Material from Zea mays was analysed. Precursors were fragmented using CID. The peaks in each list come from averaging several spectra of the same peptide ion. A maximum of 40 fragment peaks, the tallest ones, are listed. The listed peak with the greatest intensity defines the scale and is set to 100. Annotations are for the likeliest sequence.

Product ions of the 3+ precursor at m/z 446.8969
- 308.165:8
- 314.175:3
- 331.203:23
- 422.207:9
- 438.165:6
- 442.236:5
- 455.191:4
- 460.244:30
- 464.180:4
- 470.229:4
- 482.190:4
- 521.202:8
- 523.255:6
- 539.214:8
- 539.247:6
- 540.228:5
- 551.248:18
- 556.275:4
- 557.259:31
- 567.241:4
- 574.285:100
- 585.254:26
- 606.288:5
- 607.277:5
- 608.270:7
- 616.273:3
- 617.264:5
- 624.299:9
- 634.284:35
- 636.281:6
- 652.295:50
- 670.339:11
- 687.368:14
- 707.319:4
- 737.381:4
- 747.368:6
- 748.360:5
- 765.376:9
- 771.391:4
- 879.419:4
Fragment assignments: 331.203: y3 +GVR, 460.244: y4 +E, 574.285: y5 +N, 687.368: y6 +I, 308.165: b3 +LGH, 422.207: b4 +N, 551.248: b5 +E, 652.295: b6 +T, 765.376: b7 +I, 879.419: b8 +N, 314.175: y3-17, 442.236: y4-18, 556.275: y5-18, 557.259: y5-17, 670.339: y6-17, 771.391: y7-17, 634.284: b6-18, 747.368: b7-18, 523.255: a5, 624.299: a6, 737.381: a7, 438.165: internal GHNE, 482.190: internal HNET, 748.360: b7-18 13C
Candidate: LGHNETINEGVR [very strong, 99%]
Calculated mass: 1337.6688 Da